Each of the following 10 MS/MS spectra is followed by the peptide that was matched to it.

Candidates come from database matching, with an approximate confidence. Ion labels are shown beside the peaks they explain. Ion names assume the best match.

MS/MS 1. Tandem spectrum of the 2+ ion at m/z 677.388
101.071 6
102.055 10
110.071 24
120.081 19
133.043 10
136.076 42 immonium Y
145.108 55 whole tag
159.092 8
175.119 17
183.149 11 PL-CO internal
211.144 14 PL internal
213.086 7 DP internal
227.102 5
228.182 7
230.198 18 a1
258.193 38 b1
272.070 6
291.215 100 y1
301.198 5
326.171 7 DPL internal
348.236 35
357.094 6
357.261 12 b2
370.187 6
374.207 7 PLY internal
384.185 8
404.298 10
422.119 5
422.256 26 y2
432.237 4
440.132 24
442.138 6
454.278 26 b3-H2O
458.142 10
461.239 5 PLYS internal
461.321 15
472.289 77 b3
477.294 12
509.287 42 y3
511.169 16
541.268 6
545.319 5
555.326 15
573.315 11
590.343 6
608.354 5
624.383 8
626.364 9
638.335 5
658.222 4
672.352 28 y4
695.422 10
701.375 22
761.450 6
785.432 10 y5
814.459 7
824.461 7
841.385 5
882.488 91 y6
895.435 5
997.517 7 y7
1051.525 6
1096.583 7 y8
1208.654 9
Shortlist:
  (itraq4)-LVDPLYSMK(itraq4) (firm, 99%)

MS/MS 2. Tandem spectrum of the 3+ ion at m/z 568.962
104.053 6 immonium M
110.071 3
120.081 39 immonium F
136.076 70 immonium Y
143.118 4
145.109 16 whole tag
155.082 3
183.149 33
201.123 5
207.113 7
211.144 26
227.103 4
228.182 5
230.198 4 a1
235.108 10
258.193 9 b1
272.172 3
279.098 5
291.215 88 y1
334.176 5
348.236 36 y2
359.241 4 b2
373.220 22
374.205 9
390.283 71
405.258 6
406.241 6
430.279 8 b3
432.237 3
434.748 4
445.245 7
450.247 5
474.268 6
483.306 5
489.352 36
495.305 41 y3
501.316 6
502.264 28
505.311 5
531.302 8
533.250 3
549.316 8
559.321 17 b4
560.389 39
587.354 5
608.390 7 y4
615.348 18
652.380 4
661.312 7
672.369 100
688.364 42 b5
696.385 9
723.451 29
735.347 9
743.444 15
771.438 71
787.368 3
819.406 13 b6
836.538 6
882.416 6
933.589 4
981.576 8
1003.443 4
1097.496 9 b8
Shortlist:
  (itraq4)-ITAEEMYDIFGK(itraq4) (firm, 99%)

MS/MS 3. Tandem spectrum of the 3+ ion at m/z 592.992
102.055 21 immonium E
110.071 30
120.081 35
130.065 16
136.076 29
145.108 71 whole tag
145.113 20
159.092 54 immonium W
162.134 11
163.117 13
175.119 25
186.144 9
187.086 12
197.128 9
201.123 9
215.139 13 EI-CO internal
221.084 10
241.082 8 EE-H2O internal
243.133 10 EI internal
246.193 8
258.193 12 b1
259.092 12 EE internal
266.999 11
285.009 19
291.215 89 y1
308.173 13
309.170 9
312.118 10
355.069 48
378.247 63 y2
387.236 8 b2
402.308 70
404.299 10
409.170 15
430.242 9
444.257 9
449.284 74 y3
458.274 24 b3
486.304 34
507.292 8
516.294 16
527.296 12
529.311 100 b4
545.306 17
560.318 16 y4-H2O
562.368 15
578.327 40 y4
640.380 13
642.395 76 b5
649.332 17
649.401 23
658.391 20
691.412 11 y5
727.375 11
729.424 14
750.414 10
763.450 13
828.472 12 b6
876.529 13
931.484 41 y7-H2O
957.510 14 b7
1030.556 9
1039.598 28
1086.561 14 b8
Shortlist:
  (itraq4)-IEAALWEEIEASK(itraq4) (firm, 99%)

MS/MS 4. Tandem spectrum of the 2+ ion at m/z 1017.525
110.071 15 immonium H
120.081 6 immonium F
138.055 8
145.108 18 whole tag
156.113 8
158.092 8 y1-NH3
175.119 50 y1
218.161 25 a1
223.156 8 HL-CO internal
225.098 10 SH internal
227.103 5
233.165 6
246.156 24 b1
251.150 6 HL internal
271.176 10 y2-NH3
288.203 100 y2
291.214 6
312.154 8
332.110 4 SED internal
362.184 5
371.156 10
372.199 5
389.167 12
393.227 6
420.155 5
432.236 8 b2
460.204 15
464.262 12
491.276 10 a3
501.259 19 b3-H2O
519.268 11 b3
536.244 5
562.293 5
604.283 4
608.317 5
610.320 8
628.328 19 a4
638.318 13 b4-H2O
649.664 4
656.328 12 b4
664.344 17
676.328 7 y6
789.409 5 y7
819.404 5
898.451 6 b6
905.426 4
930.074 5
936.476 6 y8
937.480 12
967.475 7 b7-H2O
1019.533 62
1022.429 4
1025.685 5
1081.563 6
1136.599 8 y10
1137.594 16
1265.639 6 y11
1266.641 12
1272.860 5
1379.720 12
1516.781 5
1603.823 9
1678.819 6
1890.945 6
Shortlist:
  (itraq4)-TWSHLESIFIGSEDIR (firm, 99%)

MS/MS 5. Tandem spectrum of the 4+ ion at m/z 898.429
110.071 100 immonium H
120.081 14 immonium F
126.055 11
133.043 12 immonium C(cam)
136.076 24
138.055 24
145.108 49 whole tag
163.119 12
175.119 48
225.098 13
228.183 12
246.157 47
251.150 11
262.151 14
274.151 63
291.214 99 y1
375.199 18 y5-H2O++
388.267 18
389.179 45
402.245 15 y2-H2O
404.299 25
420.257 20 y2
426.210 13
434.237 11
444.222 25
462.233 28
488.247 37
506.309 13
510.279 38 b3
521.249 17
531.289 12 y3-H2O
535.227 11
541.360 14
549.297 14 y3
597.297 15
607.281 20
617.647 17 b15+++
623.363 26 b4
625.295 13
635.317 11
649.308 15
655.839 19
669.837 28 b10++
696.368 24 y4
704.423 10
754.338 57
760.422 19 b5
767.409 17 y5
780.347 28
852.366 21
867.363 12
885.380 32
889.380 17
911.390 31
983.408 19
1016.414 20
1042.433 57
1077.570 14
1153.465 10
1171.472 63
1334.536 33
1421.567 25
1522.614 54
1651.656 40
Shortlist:
  (itraq4)-HIDIHPENTHILDGNAADLQAEC(cam)DAFEEK(itraq4) (good, 90%)

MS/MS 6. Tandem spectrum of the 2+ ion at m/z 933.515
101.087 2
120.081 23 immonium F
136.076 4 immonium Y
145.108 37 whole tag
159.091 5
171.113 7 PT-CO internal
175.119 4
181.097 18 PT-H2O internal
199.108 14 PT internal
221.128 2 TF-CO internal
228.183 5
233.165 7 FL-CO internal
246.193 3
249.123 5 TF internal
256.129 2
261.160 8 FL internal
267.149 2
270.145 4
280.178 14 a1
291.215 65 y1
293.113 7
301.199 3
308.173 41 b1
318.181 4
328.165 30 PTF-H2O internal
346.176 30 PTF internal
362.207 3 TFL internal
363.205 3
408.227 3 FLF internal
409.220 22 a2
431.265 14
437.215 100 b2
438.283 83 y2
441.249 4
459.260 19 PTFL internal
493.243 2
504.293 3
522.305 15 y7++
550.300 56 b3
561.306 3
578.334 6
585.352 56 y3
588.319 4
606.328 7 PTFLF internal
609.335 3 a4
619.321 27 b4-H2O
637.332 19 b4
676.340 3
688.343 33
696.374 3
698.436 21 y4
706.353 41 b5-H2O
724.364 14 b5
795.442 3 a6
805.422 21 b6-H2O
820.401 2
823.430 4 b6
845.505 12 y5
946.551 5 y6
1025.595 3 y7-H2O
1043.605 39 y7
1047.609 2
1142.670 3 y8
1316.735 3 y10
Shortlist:
  (itraq4)-YEISSVPTFLFFK(itraq4) (firm, 99%)

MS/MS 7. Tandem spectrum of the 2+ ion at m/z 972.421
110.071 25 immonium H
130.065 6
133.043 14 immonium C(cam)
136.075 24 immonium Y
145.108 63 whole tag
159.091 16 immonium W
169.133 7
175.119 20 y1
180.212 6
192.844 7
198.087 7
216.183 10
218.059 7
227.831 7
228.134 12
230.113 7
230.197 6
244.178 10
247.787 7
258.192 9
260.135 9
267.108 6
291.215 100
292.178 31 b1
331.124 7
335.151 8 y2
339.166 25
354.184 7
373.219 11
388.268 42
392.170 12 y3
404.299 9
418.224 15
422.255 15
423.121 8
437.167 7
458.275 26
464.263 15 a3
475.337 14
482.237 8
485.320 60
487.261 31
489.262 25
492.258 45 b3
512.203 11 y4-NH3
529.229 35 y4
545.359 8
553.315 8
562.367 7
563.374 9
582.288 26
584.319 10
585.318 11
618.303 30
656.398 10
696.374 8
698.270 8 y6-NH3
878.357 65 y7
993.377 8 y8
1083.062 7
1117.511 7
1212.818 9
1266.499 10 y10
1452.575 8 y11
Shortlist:
  (itraq4)-FAEWC(cam)LDYGEHGC(cam)R (firm, 99%)

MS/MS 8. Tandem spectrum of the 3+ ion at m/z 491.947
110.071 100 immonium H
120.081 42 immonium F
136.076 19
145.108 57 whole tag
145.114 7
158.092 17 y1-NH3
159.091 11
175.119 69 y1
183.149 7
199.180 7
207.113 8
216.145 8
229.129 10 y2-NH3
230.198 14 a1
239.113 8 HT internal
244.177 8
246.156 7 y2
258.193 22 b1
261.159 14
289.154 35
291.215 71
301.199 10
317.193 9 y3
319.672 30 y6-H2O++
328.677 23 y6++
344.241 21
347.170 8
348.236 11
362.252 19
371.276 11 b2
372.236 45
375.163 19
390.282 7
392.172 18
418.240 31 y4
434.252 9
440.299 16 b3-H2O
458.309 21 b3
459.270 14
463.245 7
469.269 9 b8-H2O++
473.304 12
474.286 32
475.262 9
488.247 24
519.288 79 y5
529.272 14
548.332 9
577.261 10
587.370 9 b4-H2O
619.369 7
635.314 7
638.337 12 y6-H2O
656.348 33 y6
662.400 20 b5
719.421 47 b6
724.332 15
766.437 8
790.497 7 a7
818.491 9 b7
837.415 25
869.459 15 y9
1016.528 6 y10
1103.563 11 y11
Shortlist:
  (itraq4)-ILSFGGVHTTAAR (firm, 99%)

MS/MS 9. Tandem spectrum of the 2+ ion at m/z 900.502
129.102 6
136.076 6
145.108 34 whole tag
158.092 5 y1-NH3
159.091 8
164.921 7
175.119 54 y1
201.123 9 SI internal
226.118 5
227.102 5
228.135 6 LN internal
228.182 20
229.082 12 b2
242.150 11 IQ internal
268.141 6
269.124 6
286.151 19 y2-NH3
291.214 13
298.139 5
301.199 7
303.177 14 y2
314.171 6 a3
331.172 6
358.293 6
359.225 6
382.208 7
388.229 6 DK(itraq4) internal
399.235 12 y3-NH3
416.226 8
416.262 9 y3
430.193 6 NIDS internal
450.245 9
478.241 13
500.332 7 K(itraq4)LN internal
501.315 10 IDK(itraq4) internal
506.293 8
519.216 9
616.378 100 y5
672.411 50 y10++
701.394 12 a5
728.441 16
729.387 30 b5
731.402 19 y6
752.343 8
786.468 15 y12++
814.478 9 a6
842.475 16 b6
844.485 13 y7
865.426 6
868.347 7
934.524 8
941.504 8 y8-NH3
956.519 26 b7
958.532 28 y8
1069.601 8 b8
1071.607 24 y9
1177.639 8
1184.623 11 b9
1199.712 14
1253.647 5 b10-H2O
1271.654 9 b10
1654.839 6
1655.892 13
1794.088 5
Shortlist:
  (ac)-ADIDK(itraq4)LNIDSIIQR (firm, 99%)

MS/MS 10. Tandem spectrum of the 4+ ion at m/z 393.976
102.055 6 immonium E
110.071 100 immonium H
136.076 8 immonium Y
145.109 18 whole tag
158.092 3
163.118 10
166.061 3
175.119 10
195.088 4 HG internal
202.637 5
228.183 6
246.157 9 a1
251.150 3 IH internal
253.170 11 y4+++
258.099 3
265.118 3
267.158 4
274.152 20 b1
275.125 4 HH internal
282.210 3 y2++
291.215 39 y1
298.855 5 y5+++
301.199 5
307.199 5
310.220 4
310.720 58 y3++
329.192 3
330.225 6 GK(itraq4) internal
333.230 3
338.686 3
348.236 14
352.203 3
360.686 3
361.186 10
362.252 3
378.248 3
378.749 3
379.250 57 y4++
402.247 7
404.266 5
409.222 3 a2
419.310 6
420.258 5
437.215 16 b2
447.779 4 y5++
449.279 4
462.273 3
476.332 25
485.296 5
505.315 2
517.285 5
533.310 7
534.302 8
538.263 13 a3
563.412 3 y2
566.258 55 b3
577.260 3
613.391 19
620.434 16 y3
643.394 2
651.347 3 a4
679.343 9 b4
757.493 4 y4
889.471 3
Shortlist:
  (itraq4)-EYEIHHGK(itraq4)K(itraq4) (firm, 99%)

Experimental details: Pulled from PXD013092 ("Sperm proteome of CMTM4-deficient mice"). Derived from Mus musculus. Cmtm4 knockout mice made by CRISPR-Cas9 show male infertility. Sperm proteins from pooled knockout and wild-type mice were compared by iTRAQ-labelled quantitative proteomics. Recorded for this sample: material: sperm; itraq mix: Cmtm4 knockout and wild type. For digestion, trypsin was used. The instrument was Q Exactive.